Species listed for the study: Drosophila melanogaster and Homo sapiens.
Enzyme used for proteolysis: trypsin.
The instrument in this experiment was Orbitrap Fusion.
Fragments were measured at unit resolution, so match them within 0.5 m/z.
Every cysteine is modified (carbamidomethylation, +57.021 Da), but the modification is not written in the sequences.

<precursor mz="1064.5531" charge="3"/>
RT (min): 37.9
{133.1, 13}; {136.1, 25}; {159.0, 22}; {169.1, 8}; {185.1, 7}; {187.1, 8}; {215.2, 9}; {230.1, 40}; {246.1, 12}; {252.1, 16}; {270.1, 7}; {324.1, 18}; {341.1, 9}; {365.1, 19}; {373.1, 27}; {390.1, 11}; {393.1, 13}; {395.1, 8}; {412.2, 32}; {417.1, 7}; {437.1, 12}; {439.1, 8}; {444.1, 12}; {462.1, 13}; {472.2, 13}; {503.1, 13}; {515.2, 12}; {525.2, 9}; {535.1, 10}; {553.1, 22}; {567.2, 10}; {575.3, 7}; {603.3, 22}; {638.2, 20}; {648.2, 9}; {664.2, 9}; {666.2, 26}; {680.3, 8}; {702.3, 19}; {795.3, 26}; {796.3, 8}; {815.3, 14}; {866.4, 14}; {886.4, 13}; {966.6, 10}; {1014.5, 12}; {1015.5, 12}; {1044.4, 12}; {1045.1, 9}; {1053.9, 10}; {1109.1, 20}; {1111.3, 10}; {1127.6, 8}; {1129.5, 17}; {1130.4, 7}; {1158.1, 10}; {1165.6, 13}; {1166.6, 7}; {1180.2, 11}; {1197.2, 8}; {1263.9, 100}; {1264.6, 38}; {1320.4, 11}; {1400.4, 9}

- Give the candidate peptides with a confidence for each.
  TGAYCIPVLEQIDPTKDYIQALVMVPTR
ID confidence: confident, 99%

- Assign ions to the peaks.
  136.1 imm(Y), 159.0 b2, 187.1 y3++, 230.1 b3, 365.1 a4, 373.1 y3, 393.1 b4, 472.2 y4, 525.2 a5, 535.1 b5-H2O, 553.1 b5, 603.3 y5, 638.2 a6, 648.2 b6-H2O, 666.2 b6, 702.3 y6, 815.3 y7, 866.4 y15++, 886.4 y8, 1014.5 y9, 1044.4 y18++, 1109.1 y19++, 1127.6 y10, 1165.6 y20++, 1180.2 b21-H2O++, 1263.9 y22++, 1320.4 y23++, 1400.4 y24++

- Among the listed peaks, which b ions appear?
  b2, b3, b4, b5 and b6.

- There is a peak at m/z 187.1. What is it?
  Peak m/z 187.1 -> y3++: the last 3 residues (PTR), charge 2+.

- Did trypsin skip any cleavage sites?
  1, C-terminal to K16.

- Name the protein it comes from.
  ATP-dependent RNA helicase me31b (me31B, P23128, Drosophila melanogaster), residues 109 to 136.